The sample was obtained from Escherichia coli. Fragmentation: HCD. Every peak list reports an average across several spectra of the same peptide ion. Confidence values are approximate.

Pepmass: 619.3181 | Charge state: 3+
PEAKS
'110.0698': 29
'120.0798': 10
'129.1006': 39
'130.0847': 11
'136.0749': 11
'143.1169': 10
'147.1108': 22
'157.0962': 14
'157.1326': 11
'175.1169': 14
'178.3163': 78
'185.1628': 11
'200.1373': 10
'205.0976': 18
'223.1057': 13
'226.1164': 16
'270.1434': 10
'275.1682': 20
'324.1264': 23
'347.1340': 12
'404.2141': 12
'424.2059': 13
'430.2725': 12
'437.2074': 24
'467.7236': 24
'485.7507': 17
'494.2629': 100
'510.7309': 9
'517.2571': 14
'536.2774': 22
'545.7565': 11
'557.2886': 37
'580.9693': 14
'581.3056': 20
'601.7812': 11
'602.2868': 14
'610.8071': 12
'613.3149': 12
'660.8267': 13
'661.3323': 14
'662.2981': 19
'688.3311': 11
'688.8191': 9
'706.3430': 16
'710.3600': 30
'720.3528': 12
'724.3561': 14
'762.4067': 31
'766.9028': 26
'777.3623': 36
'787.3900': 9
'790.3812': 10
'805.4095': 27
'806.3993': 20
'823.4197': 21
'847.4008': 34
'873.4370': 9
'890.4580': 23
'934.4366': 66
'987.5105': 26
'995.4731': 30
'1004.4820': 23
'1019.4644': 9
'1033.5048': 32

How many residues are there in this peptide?
It contains 18 residues.

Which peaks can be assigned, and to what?
ion	m/z
y1 +K	147.1108
y3 +GA	275.1682
y4 +E	404.2141
y6 +EE	662.2981
y7 +K	790.3812
y8 +G	847.4008
y8^2+	424.2059
y9 +S	934.4366
y9^2+	467.7236
y10 +V	1033.5048
y10^2+	517.2571
y13^2+ +STV	660.8267
y14^2+ +V	710.3600
y15^2+ +L	766.9028
y16^3+ +H	557.2886
y17^3+ +A	580.9693
b3 +N(deam)AH	324.1264
b4 +L	437.2074
b5 +V	536.2774
b7 +ST	724.3561
b8 +V	823.4197
y1-H2O	129.1006
y1-NH3	130.0847
y2-H2O	200.1373
b7-H2O	706.3430
b8-H2O	805.4095
b8-NH3	806.3993
prec-H2O^3+	613.3149
immonium H	110.0698
y17^3+ iso1	581.3056
y13^2+ iso1	661.3323

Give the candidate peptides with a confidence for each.
N(deam)AHLVSTVVSGKEEEGAK
How sure: 0.99